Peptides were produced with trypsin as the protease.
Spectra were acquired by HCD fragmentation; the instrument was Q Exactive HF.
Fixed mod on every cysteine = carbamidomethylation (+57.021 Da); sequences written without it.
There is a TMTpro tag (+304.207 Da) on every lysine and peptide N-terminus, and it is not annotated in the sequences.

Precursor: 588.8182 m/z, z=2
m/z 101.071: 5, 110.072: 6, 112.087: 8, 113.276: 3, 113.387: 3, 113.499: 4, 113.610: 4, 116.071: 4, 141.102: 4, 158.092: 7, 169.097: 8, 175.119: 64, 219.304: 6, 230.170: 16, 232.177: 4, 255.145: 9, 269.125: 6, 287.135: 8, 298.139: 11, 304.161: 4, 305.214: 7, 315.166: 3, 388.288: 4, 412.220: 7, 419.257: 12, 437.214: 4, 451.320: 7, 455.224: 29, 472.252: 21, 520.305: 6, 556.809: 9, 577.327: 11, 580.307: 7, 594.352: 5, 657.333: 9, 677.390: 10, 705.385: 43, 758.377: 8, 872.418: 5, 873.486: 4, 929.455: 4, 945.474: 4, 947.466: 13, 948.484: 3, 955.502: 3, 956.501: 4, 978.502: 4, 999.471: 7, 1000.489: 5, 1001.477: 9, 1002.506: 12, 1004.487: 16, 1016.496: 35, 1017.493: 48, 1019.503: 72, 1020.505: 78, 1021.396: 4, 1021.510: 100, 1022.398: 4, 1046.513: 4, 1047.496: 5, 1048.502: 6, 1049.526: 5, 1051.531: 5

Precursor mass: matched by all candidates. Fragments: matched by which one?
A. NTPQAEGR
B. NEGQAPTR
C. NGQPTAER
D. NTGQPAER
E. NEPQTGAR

It's D: NTGQPAER. Matching b and y ions: 6 for A, 5 for B, 6 for C, 9 for D and 5 for E.

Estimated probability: 99%
Labelled peaks:
175.119	y1
304.161	y2
472.252	y4
657.333	y6
758.377	y7
419.257	b1
520.305	b2
577.327	b3
705.385	b4
158.092	y1-17
287.135	y2-17
455.224	y4-17
677.390	a4
580.307	parent-17^2
298.139	PAE internal
101.071	imm Q
112.087	imm R-17
305.214	tag ion